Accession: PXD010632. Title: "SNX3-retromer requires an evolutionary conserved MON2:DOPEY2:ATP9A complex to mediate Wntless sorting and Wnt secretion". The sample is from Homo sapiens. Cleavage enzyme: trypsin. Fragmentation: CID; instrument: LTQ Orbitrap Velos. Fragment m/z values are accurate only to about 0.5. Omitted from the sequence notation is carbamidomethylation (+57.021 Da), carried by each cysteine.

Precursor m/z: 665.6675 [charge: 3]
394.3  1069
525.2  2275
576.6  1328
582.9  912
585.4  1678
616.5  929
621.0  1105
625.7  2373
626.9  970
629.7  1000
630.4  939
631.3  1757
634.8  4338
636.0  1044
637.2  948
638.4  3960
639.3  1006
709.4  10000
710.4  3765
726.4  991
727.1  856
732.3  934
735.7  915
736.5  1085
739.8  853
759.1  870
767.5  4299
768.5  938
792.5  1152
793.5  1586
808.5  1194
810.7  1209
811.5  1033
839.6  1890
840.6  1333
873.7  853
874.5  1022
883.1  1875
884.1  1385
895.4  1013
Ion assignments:
709.4	y6
634.8	b13-H2O^2
767.5	y14^2
638.4	y5
710.4	y6+i
525.2	y4
839.6	y16^2
883.1	y17^2
585.4	b12-H2O^2
808.5	y7
792.5	b16^2
895.4	y8
639.3	y5+i
Ranked matches: {"DDSGSGSK(+8)TEQSVALLEQK(+8)": "almost certain, 99%"}
Modified residues: a heavy SILAC label on K8 and a heavy SILAC label on K19 | Monoisotopic mass: 1993.9775 Da | Precursor error: +1.6 ppm | Share of listed intensity explained: 56% | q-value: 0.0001 | From protein: Microtubule-actin cross-linking factor 1, isoforms 6/7 (MACF1, O94854) | Protein positions: 2531-2549 | Taxon: Homo sapiens | Observed mass: 1993.981 Da | Residues whose order the peaks leave open: G4-S5, G6-Q11, E17-K19